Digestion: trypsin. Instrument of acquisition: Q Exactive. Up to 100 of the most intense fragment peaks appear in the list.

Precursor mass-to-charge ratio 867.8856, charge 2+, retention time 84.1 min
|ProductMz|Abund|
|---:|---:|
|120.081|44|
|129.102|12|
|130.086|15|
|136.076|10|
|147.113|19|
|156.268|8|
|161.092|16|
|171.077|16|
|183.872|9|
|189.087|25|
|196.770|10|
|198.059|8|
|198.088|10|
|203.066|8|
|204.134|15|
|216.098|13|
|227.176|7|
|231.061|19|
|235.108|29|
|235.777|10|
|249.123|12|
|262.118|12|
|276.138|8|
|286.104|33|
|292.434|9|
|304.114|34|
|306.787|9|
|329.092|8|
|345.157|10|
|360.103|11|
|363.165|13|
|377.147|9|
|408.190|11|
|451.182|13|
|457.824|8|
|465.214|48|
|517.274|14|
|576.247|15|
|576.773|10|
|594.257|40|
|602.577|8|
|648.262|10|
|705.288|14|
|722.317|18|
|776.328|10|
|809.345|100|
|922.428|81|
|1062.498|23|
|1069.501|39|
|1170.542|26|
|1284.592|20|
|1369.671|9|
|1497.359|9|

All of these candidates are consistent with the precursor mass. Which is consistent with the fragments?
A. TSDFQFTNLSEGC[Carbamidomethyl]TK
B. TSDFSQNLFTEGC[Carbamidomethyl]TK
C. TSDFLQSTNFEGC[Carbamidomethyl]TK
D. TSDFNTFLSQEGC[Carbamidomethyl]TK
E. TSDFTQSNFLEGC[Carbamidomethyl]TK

Choose D, TSDFNTFLSQEGC[Carbamidomethyl]TK.

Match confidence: 99%
Ions assigned: 809.35 [y_7] | 922.43 [y_8] | 465.21 [y_4] | 120.08 [imm. F] | 594.26 [y_5] | 1069.50 [y_9] | 304.11 [b_3] | 286.10 [b_3-H2O] | 1170.54 [y_10] | 189.09 [b_2] | 1284.59 [y_11] | 147.11 [y_1] | 722.32 [y_6] | 171.08 [b_2-H2O] | 161.09 [a_2] | 130.09 [y_1-NH3] | 576.25 [y_5-H2O] | 705.29 [y_6-NH3] | 216.10 [int(NT)] | 451.18 [b_4] | 363.17 [int(FNT)] | 249.12 [int(TF)] | 262.12 [int(FN)] | 129.10 [y_1-H2O] | 408.19 [y_3] | 345.16 [int(FNT-H2O)] | 576.77 [y_10-H2O²⁺] | 648.26 [b_6-H2O] | 198.09 [int(NT-H2O)] | 377.15 [int(DFN)] | 203.07 [int(SD)]